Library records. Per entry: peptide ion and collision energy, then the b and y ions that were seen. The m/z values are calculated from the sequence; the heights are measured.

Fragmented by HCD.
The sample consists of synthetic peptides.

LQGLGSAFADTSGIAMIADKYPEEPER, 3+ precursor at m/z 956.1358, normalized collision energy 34
175.119 | 0.21 "y1" / 242.150 | 0.64 "b2"
299.171 | 0.88 "b3" / 378.680 | 0.03 "y6 2+"
401.214 | 0.47 "y3" / 460.211 | 0.04 "y7 2+"
524.259 | 0.04 "y8 2+" / 530.257 | 0.22 "y4"
659.299 | 0.06 "y5" / 739.353 | 0.08 "y12 2+"
756.352 | 1.00 "y6" / 774.872 | 0.07 "y13 2+"
831.414 | 0.03 "y14 2+" / 859.925 | 0.05 "y15 2+"
903.441 | 0.03 "y16 2+" / 919.416 | 0.42 "y7"
953.964 | 0.07 "y17 2+" / 1011.478 | 0.07 "y18 2+"
1046.996 | 0.12 "y19 2+" / 1047.510 | 0.55 "y8"
1120.531 | 0.10 "y20 2+" / 1156.049 | 0.05 "y21 2+"
1162.537 | 0.19 "y9" / 1233.575 | 0.45 "y10"
1233.597 | 0.45 "b24 2+" / 1313.129 | 0.07 "y25 2+"
1346.644 | 0.22 "b26 2+" / 1346.659 | 0.22 "y11"
1477.699 | 0.20 "y12" / 1548.736 | 0.31 "y13"
1661.820 | 0.04 "y14" / 1718.842 | 0.06 "y15"
1805.874 | 0.05 "y16" / 1906.922 | 0.03 "y17"

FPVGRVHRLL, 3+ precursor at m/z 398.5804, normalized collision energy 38
132.102 | 0.09 "y1" / 245.128 | 0.02 "b2"
245.186 | 0.03 "y2" / 319.211 | 0.02 "y5 2+"
401.287 | 0.07 "y3" / 425.772 | 0.36 "y7 2+"
475.306 | 1.00 "y8 2+" / 523.833 | 0.40 "y9 2+"
538.346 | 0.18 "y4" / 637.414 | 0.17 "y5"

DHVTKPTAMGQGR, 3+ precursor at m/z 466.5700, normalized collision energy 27
175.119 | 0.03 "y1" / 232.140 | 0.03 "y2"
253.093 | 1.00 "b2" / 274.634 | 0.03 "y5 2+"
339.682 | 0.05 "b6 2+" / 352.162 | 0.31 "b3"
360.199 | 0.05 "y3" / 390.206 | 0.03 "b7 2+"
409.203 | 0.28 "y8 2+" / 417.220 | 0.56 "y4"
425.725 | 0.08 "b8 2+" / 453.209 | 0.04 "b4"
473.250 | 0.14 "y9 2+" / 491.245 | 0.02 "b9 2+"
519.755 | 0.01 "b10 2+" / 523.774 | 0.17 "y10 2+"
548.261 | 0.46 "y5" / 573.308 | 0.40 "y11 2+"
581.304 | 0.05 "b5" / 619.298 | 0.39 "y6"
720.346 | 0.18 "y7" / 817.398 | 0.54 "y8"
850.442 | 0.02 "b8" / 945.493 | 0.02 "y9"

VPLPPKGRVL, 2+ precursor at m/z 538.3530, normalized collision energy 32
132.102 | 0.08 "y1" / 197.128 | 0.24 "b2"
310.213 | 0.07 "b3" / 335.224 | 0.08 "y6 2+"
383.750 | 1.00 "y7 2+" / 407.265 | 0.03 "b4"
440.292 | 0.04 "y8 2+" / 444.293 | 0.03 "y4"
488.819 | 0.14 "y9 2+" / 669.441 | 0.26 "y6"
766.493 | 0.71 "y7" / 879.577 | 0.16 "y8"
976.630 | 0.04 "y9"

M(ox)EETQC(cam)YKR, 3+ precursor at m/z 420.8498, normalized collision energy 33
175.119 | 1.00 "y1" / 303.214 | 0.22 "y2"
428.211 | 0.28 "y6 2+" / 466.277 | 0.32 "y3"
492.732 | 0.09 "y7 2+" / 626.308 | 0.49 "y4"
754.366 | 0.10 "y5" / 855.414 | 0.10 "y6"

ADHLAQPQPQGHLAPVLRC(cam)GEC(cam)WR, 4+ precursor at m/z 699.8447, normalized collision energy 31
175.119 | 0.09 "y1" / 187.071 | 0.02 "b2"
318.659 | 0.02 "b6 2+" / 324.130 | 0.57 "b3"
361.198 | 0.02 "y2" / 367.185 | 0.06 "b7 2+"
431.214 | 0.03 "b8 2+" / 437.214 | 0.26 "b4"
508.251 | 0.21 "b5" / 521.229 | 0.04 "y3"
551.942 | 0.05 "y13 3+" / 570.949 | 0.03 "y14 3+"
618.292 | 0.05 "y9 2+" / 636.310 | 0.48 "b6"
640.810 | 0.02 "b12 2+" / 645.986 | 0.50 "y16 3+"
666.819 | 0.17 "y10 2+" / 697.352 | 0.03 "b13 2+"
697.362 | 0.03 "b19 3+" / 702.337 | 0.29 "y11 2+"
721.023 | 0.21 "y18 3+" / 733.363 | 0.04 "b7"
758.879 | 0.26 "y12 2+" / 759.383 | 0.25 "b21 3+"
787.388 | 0.04 "y20 3+" / 825.083 | 0.03 "y21 3+"
827.409 | 0.14 "y13 2+" / 855.919 | 0.33 "y14 2+"
861.421 | 0.08 "b8" / 867.324 | 0.02 "y6"
919.949 | 0.08 "y15 2+" / 958.474 | 0.02 "b9"
968.475 | 1.00 "y16 2+" / 1032.504 | 0.05 "y17 2+"
1081.031 | 0.23 "y18 2+" / 1143.554 | 0.02 "b11"
1332.630 | 0.01 "y10"

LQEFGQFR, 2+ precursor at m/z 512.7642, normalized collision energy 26
175.119 | 0.02 "y1" / 242.150 | 0.40 "b2"
254.137 | 0.01 "y4 2+" / 322.187 | 0.05 "y2"
327.672 | 0.03 "y5 2+" / 371.193 | 0.10 "b3"
450.246 | 0.02 "y3" / 456.222 | 0.05 "y7 2+"
507.267 | 0.18 "y4" / 518.261 | 0.01 "b4"
575.282 | 0.01 "b5" / 654.336 | 0.31 "y5"
703.341 | 0.01 "b6" / 783.378 | 1.00 "y6"
911.437 | 0.06 "y7"

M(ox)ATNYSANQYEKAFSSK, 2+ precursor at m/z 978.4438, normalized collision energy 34
147.113 | 0.22 "y1" / 219.080 | 1.00 "b2"
234.145 | 0.35 "y2" / 320.127 | 0.26 "b3"
321.177 | 0.64 "y3" / 434.170 | 0.21 "b4"
468.245 | 0.51 "y4" / 539.282 | 0.54 "y5"
597.234 | 0.27 "b5" / 667.377 | 0.47 "y6"
680.331 | 0.05 "y12 2+" / 761.862 | 0.09 "y13 2+"
796.420 | 0.31 "y7" / 818.884 | 0.06 "y14 2+"
869.408 | 0.12 "y15 2+" / 904.926 | 0.05 "y16 2+"
959.483 | 0.33 "y8" / 1087.542 | 0.16 "y9"
1201.585 | 0.45 "y10" / 1272.622 | 0.31 "y11"
1359.654 | 0.64 "y12" / 1522.717 | 0.18 "y13"
1635.711 | 0.05 "b14" / 1636.760 | 0.16 "y14"
1737.808 | 0.07 "y15"

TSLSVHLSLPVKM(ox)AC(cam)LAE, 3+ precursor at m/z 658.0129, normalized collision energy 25
148.060 | 1.00 "y1" / 189.087 | 0.18 "b2"
219.098 | 0.81 "y2" / 302.171 | 0.02 "b3"
332.182 | 0.05 "y3" / 389.203 | 0.02 "b4"
413.227 | 0.04 "b8 2+" / 469.769 | 0.09 "b9 2+"
492.212 | 0.05 "y4" / 517.754 | 0.35 "y9 2+"
567.830 | 0.02 "b11 2+" / 574.296 | 0.02 "y10 2+"
625.330 | 0.08 "b6" / 738.414 | 0.14 "b7"
740.913 | 0.13 "b14 2+" / 820.929 | 0.81 "b15 2+"
825.446 | 0.24 "b8" / 835.934 | 0.07 "y15 2+"
838.380 | 0.08 "y7" / 877.471 | 0.82 "b16 2+"
892.476 | 0.14 "y16 2+" / 912.989 | 0.50 "b17 2+"
935.992 | 0.02 "y17 2+" / 938.531 | 0.65 "b9"
1034.501 | 0.18 "y9" / 1134.652 | 0.28 "b11"

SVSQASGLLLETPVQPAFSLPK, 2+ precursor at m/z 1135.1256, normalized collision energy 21
147.113 | 0.01 "y1" / 187.108 | 0.02 "b2"
244.166 | 0.42 "y2" / 357.250 | 0.09 "y3"
402.198 | 0.03 "b4" / 444.282 | 0.19 "y4"
473.235 | 0.12 "b5" / 560.267 | 0.06 "b6"
591.350 | 0.06 "y5" / 617.289 | 0.06 "b7"
657.359 | 0.05 "y12 2+" / 662.387 | 0.02 "y6"
730.373 | 0.29 "b8" / 759.440 | 0.52 "y7"
770.443 | 0.04 "y14 2+" / 843.457 | 0.36 "b9"
887.499 | 0.14 "y8" / 899.011 | 0.02 "y17 2+"
934.530 | 0.03 "y18 2+" / 956.541 | 0.32 "b10"
986.567 | 0.02 "y9" / 998.559 | 0.03 "y19 2+"
1042.075 | 0.08 "y20 2+" / 1083.620 | 1.00 "y10"
1085.584 | 0.42 "b11" / 1184.667 | 0.72 "y11"
1186.631 | 0.45 "b12" / 1313.710 | 0.59 "y12"
1382.753 | 0.05 "b14" / 1426.794 | 0.49 "y13"
1510.811 | 0.12 "b15" / 1539.878 | 0.26 "y14"
1652.962 | 0.03 "y15" / 1678.901 | 0.01 "b17"
1709.984 | 0.06 "y16" / 1797.016 | 0.05 "y17"
1825.969 | 0.02 "b18" / 1868.053 | 0.01 "y18"
1913.001 | 0.01 "b19"

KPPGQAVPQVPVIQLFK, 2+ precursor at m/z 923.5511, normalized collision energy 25
147.113 | 0.04 "y1" / 226.155 | 0.10 "b2"
294.181 | 0.16 "y2" / 380.229 | 0.02 "b4"
407.265 | 0.12 "y3" / 501.790 | 0.02 "b10 2+"
508.288 | 0.03 "b5" / 535.324 | 0.11 "y4"
536.332 | 0.02 "y9 2+" / 579.325 | 0.06 "b6"
599.851 | 0.05 "b12 2+" / 634.392 | 0.01 "y11 2+"
648.408 | 0.07 "y5" / 656.393 | 0.04 "b13 2+"
678.393 | 0.52 "b7" / 720.422 | 0.16 "b14 2+"
762.451 | 0.03 "y14 2+" / 776.964 | 0.18 "b15 2+"
810.977 | 0.12 "y15 2+" / 844.529 | 0.19 "y7"
850.498 | 0.07 "b16 2+" / 859.504 | 1.00 "y16 2+"
903.505 | 0.03 "b9" / 943.598 | 0.02 "y8"
1002.573 | 0.23 "b10" / 1168.709 | 0.45 "y10"
1198.694 | 0.07 "b12" / 1267.777 | 0.04 "y11"
1311.778 | 0.10 "b13" / 1338.814 | 0.02 "y12"
1439.837 | 0.06 "b14" / 1523.894 | 0.02 "y14"
1552.921 | 0.05 "b15" / 1620.947 | 0.11 "y15"

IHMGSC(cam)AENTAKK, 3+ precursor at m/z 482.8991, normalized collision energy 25
147.113 | 0.05 "y1" / 251.150 | 0.32 "b2"
275.208 | 0.02 "y2" / 281.171 | 0.04 "y5 2+"
343.641 | 0.03 "b6 2+" / 345.693 | 0.03 "y6 2+"
346.245 | 0.03 "y3" / 379.160 | 0.03 "b7 2+"
381.211 | 0.03 "y7 2+" / 382.191 | 0.06 "b3"
443.681 | 0.03 "b8 2+" / 447.293 | 0.06 "y4"
461.227 | 0.04 "y8 2+" / 500.702 | 0.01 "b9 2+"
504.743 | 0.04 "y9 2+" / 526.244 | 0.04 "b5"
533.253 | 0.21 "y10 2+" / 551.226 | 0.02 "b10 2+"
561.336 | 0.18 "y5" / 598.774 | 1.00 "y11 2+"
650.792 | 0.01 "b12 2+" / 667.303 | 0.18 "y12 2+"
686.275 | 0.08 "b6" / 690.378 | 0.13 "y6"
757.312 | 0.08 "b7" / 761.415 | 0.08 "y7"
886.355 | 0.03 "b8" / 921.446 | 0.01 "y8"
1000.398 | 0.01 "b9" / 1008.478 | 0.01 "y9"
1065.499 | 0.02 "y10" / 1172.482 | 0.02 "b11"

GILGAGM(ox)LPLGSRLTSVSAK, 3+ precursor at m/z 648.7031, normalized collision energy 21
171.113 | 0.18 "b2" / 284.197 | 0.18 "b3"
341.218 | 0.07 "b4" / 412.255 | 0.10 "b5"
469.277 | 0.02 "b6" / 503.288 | 0.03 "y10 2+"
592.330 | 0.94 "y6" / 608.356 | 0.08 "y12 2+"
664.898 | 0.07 "y13 2+" / 738.416 | 0.08 "y14 2+"
766.927 | 0.50 "y15 2+" / 802.445 | 0.23 "y16 2+"
830.956 | 1.00 "y17 2+" / 887.498 | 0.37 "y18 2+"

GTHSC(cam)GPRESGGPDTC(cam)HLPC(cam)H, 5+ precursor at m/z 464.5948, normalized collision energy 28
156.077 | 0.65 "y1" / 159.076 | 0.05 "b2"
207.084 | 0.03 "y3 2+" / 275.116 | 0.03 "y6 3+"
285.129 | 0.03 "b8 3+" / 296.135 | 0.11 "b3"
316.107 | 0.13 "y2" / 332.155 | 0.07 "y5 2+"
357.154 | 0.02 "b10 3+" / 379.492 | 0.33 "y9 3+"
383.167 | 0.06 "b4" / 395.168 | 0.08 "b12 3+"
398.499 | 0.04 "y10 3+" / 412.171 | 0.12 "y6 2+"
413.160 | 0.67 "y3" / 427.190 | 0.03 "b8 2+"
462.694 | 0.23 "y7 2+" / 491.712 | 0.09 "b9 2+"
520.208 | 0.51 "y8 2+" / 526.244 | 0.39 "y4"
535.228 | 0.18 "b10 2+" / 563.738 | 0.38 "b11 2+"
568.734 | 0.23 "y9 2+" / 573.916 | 0.03 "y15 3+"
592.249 | 1.00 "b12 2+" / 597.245 | 0.03 "y10 2+"
640.775 | 0.02 "b13 2+" / 663.303 | 0.07 "y5"
823.334 | 0.04 "y6" / 860.370 | 0.03 "y15 2+"